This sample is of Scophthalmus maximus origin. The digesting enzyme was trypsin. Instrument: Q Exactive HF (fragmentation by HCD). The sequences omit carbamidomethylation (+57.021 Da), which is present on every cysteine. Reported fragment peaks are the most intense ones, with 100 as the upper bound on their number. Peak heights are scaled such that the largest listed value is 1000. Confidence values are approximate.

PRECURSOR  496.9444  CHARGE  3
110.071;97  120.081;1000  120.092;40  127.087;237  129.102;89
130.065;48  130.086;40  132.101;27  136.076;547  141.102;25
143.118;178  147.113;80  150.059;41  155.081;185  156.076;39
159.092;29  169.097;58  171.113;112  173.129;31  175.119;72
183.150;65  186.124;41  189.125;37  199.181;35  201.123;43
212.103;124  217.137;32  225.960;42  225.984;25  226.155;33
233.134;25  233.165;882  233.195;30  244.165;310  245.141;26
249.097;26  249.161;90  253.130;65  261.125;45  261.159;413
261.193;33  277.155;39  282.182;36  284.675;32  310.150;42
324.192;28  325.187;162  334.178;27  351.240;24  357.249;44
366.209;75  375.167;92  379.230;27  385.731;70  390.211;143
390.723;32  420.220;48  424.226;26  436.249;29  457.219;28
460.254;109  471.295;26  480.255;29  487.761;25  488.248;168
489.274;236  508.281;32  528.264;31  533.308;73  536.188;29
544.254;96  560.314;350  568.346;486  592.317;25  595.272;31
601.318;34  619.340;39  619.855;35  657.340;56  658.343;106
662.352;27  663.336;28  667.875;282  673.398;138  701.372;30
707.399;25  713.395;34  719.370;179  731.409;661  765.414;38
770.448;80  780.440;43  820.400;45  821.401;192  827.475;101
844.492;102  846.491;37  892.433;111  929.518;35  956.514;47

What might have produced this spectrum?
GPPPALEGPLAVNTR (very strong)

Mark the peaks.
127.087 -> a2, 155.081 -> b2, 175.119 -> y1, 245.141 -> y4^2, 282.182 -> PAL internal, 379.230 -> PPAL internal, 385.731 -> y7^2, 390.211 -> y3, 420.220 -> b5, 489.274 -> y4, 533.308 -> b6, 560.314 -> y5, 619.340 -> y12^2, 662.352 -> b7, 667.875 -> y13^2, 673.398 -> y6, 701.372 -> b8-H2O, 707.399 -> y14-H2O^2, 719.370 -> b8, 770.448 -> y7, 827.475 -> y8, 929.518 -> b10, 956.514 -> y9
Likely co-fragmented peptide: FLYPNIPK (2+), giving 147.113 -> y1, 244.165 -> y2, 261.159 -> b2, 357.249 -> y3, 424.226 -> b3, 471.295 -> y4, 568.346 -> y5, 731.409 -> y6, 844.492 -> y7